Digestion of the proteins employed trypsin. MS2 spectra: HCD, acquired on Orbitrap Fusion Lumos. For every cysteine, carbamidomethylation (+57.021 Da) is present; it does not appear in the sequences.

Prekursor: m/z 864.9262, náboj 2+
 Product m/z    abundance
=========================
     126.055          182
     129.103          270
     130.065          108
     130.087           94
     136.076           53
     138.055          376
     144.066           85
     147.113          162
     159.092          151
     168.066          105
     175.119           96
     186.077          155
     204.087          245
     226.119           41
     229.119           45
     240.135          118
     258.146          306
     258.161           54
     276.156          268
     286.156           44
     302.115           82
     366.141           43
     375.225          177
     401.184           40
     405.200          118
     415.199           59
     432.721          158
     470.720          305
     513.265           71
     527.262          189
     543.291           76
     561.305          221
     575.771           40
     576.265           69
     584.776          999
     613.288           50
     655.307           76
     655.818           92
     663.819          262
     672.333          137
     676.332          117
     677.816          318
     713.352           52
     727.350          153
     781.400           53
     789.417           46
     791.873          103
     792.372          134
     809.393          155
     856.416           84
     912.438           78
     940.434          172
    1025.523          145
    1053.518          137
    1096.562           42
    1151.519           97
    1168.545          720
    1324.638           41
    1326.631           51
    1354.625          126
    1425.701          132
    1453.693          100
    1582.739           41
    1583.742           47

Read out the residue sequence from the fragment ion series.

Taking the precursor at m/z 864.9262 with its charge of 2+, we get a neutral mass of 1727.838 Da.

y series, reading in from the C-terminus, initial value water plus a proton (19.018):
y1 147.113: +128.095 = K
y2 276.156: +129.043 = E
y3 375.225: +99.069 = V
y4 561.305: +186.080 = W
y5 676.332: +115.027 = D
y6 789.417: +113.085 = L/I
What is left from the last y ion to MH+: 939.43 = residues left unassigned

b ladder, starting at 1.007 for a proton, read from the N-terminus:
b 543.291: +542.284 = residues left unassigned
b 672.333: +129.042 = E
b 809.393: +137.060 = H
b 940.434: +131.041 = M
b 1053.518: +113.084 = L/I
b 1168.545: +115.027 = D
b 1354.625: +186.080 = W
b 1453.693: +99.068 = V
b 1582.739: +129.046 = E
Going from the last b ion to the whole peptide (MH+ minus water): 128.10 = K

What the steps support is <542.284>EHMLDWVEK; they leave the rest open. Leu and Ile weigh the same, so both are written L.

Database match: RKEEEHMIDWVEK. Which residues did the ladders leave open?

The gap of 542.284 is RKEE, calculated 542.281.
Total: 1727.830 Da calculated, 1727.838 Da from the precursor.

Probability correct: 0.99
Peak annotations:
* 147.11 = y(1)
* 276.16 = y(2)
* 375.23 = y(3)
* 561.31 = y(4)
* 676.33 = y(5)
* 789.42 = y(6)
* 543.29 = b(4)
* 672.33 = b(5)
* 809.39 = b(6)
* 405.20 = b(6)^2+
* 940.43 = b(7)
* 470.72 = b(7)^2+
* 1053.52 = b(8)
* 527.26 = b(8)^2+
* 1168.55 = b(9)
* 584.78 = b(9)^2+
* 1354.63 = b(10)
* 677.82 = b(10)^2+
* 1453.69 = b(11)
* 727.35 = b(11)^2+
* 1582.74 = b(12)
* 791.87 = b(12)^2+
* 129.10 = y(1)-18
* 130.09 = y(1)-17
* 258.15 = y(2)-18
* 655.31 = b(5)-17
* 792.37 = b(6)-17
* 1151.52 = b(9)-17
* 575.77 = b(9)-18^2+
* 576.27 = b(9)-17^2+
* 781.40 = a(6)
* 912.44 = a(7)
* 1025.52 = a(8)
* 1326.63 = a(10)
* 1425.70 = a(11)
* 856.42 = parent-17^2+
* 229.12 = int ID
* 258.16 = int WV-28
* 286.16 = int WV
* 302.12 = int DW
* 401.18 = int DWV
* 415.20 = int IDW
* 159.09 = immonium W
* 1583.74 = b(12) 13C